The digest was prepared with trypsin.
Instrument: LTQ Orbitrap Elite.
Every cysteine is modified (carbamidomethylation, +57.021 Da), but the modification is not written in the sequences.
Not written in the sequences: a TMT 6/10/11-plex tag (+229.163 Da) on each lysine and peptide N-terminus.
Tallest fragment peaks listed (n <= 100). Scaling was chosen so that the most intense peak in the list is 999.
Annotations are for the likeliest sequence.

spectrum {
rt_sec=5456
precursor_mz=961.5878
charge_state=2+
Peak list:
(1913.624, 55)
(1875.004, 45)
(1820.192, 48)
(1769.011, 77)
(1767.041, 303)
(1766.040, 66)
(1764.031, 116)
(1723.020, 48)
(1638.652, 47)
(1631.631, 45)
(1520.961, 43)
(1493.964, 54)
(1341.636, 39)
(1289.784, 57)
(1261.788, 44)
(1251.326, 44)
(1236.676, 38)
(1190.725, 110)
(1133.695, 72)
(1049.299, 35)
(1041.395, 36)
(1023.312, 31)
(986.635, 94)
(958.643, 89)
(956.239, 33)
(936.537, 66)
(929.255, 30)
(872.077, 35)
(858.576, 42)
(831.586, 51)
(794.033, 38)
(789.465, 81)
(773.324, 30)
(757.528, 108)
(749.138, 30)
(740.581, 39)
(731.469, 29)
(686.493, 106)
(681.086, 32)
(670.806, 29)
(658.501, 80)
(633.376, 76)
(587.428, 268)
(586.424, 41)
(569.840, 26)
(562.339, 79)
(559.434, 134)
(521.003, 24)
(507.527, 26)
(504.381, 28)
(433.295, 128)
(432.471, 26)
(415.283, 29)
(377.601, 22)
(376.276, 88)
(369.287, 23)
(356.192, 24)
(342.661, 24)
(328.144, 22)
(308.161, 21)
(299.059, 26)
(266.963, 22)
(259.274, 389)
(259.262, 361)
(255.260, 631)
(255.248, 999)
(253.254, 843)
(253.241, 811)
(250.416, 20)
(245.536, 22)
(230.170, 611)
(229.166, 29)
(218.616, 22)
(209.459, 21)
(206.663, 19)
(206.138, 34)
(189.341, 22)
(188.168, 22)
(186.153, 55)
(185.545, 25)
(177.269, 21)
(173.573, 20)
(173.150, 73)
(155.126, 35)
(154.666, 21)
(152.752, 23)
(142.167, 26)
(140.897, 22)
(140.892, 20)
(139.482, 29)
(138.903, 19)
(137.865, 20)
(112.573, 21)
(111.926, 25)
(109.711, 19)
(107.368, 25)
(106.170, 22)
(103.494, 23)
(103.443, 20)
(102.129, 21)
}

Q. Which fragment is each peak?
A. [(230.170, "cleaved tag"), (587.428, "b1"), (559.434, "a1"), (433.295, "y2"), (1190.725, "b7"), (757.528, "b3"), (686.493, "b2"), (986.635, "b5"), (958.643, "a5"), (376.276, "y1"), (789.465, "y6"), (658.501, "a2"), (562.339, "y3"), (633.376, "y4"), (1133.695, "b6"), (936.537, "y7"), (1289.784, "b8"), (858.576, "b4"), (1236.676, "y10"), (415.283, "y2-18")]

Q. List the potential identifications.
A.
* KVATQFGVAEGK - 99%

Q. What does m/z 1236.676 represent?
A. The signal at m/z 1236.676 corresponds to y10, namely the last 10 residues (ATQFGVAEGK), charge 1+.

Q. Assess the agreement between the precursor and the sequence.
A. Calculation gives m/z 961.5875, hence an error of +0.3 ppm.

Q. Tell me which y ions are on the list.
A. y1, y2, y3, y4, y6, y7 and y10.

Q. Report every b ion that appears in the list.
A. b1, b2, b3, b4, b5, b6, b7 and b8.